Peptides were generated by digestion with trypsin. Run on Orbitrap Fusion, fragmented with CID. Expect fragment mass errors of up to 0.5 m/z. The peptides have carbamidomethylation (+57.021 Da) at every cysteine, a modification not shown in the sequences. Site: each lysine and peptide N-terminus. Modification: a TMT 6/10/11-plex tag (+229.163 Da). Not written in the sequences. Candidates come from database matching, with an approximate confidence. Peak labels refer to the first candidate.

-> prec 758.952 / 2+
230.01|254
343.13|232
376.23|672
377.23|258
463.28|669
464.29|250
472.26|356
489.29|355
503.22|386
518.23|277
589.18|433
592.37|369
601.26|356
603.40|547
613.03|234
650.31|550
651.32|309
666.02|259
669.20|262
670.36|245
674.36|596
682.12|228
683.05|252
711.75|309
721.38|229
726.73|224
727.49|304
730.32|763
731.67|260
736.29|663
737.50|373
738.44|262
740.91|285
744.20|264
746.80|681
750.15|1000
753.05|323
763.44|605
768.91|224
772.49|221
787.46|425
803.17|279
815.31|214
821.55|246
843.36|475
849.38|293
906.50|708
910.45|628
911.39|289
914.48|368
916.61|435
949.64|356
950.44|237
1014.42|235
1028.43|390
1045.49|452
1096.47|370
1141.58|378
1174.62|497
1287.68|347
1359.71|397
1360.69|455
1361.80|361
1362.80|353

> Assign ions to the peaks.
376.23 [y(1) +K], 489.29 [y(2) +L], 603.40 [y(3) +N], 674.36 [y(4) +A], 787.46 [y(5) +L], 916.61 [y(6) +E], 1045.49 [y(7) +E], 1174.62 [y(8) +E], 343.13 [b(1) +L], 472.26 [b(2) +E], 601.26 [b(3) +E], 730.32 [b(4) +E], 843.36 [b(5) +L], 914.48 [b(6) +A], 1028.43 [b(7) +N], 1141.58 [b(8) +L], 750.15 [prec-H2O++]

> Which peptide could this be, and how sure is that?
LEEELANLK
Estimated probability: 99%

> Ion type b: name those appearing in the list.
b1, b2, b3, b4, b5, b6, b7 and b8.

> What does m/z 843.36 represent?
m/z 843.36 corresponds to b(5), i.e. the first 5 residues (LEEEL), charge 1+.